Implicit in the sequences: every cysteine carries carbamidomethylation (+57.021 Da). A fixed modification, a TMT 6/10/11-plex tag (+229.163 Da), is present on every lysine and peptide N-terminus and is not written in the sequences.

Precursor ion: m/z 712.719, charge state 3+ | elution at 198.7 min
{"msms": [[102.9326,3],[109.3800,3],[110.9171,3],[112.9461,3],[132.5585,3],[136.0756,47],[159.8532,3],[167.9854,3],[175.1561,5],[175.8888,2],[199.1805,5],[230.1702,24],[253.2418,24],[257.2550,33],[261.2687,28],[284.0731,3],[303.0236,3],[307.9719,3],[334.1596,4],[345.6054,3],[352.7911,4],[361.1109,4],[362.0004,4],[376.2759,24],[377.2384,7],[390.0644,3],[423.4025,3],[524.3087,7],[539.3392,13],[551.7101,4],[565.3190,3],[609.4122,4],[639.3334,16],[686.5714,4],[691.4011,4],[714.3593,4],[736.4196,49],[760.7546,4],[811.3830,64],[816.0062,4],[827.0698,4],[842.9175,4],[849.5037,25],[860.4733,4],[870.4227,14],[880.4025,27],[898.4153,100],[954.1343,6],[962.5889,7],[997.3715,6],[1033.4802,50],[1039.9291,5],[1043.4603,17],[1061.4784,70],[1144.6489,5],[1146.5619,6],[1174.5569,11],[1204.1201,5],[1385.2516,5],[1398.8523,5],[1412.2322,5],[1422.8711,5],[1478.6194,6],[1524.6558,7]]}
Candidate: FFDGDSYIILNT[-18.0106]YK
Match confidence: good
PTMs: dehydration on T12; Molecular formula: C97[13C]8H152N18[15N]2O27; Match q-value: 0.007; Taxon: Mytilus galloprovincialis; Order not fixed by the main ion series: G4-D5, N11-T12
Annotation:
136.0756  immonium Y
230.1702  cleaved tag
376.2759  y1
377.2384  b1
524.3087  b2
539.3392  y2
639.3334  b3
736.4196  y4
811.3830  b5
849.5037  y5
870.4227  a6
880.4025  b6-H2O
898.4153  b6
962.5889  y6
1033.4802  a7
1043.4603  b7-H2O
1061.4784  b7
1146.5619  a8
1174.5569  b8

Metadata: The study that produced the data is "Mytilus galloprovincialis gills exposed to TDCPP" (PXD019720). Sample source (organism): Mytilus galloprovincialis. Conditions of this sample: run type: fraction series; material: gills; mixed conditions: control, solvent control (acetone) and TDCPP 10 µg/L at 7 and 28 days; extract: high pH reversed-phase peptide fraction; fraction: fraction 6. Proteins were subjected to digestion with trypsin. The measurements were made on LTQ Orbitrap Elite.